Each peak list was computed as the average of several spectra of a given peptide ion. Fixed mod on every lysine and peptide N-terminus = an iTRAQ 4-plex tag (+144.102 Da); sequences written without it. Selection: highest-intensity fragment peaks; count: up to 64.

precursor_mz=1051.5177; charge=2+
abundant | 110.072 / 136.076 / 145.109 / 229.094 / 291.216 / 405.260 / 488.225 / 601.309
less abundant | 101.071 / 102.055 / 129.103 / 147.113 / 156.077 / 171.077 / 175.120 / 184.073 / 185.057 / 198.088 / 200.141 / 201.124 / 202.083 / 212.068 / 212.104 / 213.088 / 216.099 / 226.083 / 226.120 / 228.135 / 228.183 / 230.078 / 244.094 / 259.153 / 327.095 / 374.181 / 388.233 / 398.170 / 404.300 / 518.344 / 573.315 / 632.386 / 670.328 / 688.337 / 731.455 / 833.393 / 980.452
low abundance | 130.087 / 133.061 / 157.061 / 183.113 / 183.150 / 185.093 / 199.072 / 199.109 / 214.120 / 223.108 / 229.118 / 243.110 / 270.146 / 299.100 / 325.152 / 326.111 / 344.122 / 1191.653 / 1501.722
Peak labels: 102.06 is imm E, 136.08 is imm Y, 145.11 is intact tag, 183.11 is internal-IS-H2O, 200.14 is internal-NI-CO, 201.12 is internal-IS, 202.08 is internal-DN-CO, 214.12 is internal-VN, 228.14 is internal-NI, 230.08 is internal-DN, 259.15 is b1, 291.22 is y1, 374.18 is b2, 388.23 is y2-NH3, 405.26 is y2, 488.23 is b3, 518.34 is y3, 573.32 is a4, 601.31 is b4, 632.39 is y4, 670.33 is b5-H2O, 688.34 is b5, 731.46 is y5, 833.39 is b6-H2O, 980.45 is b7, 1501.72 is y11
Likeliest peptide: NDNISYEFEDVNINK (99%)
Monoisotopic mass: 2101.0207 Da; Share of listed intensity explained: 56%; Bonds covered: 11 of 14

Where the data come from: Source species: Plasmodium falciparum. The experiment used HCD for fragmentation.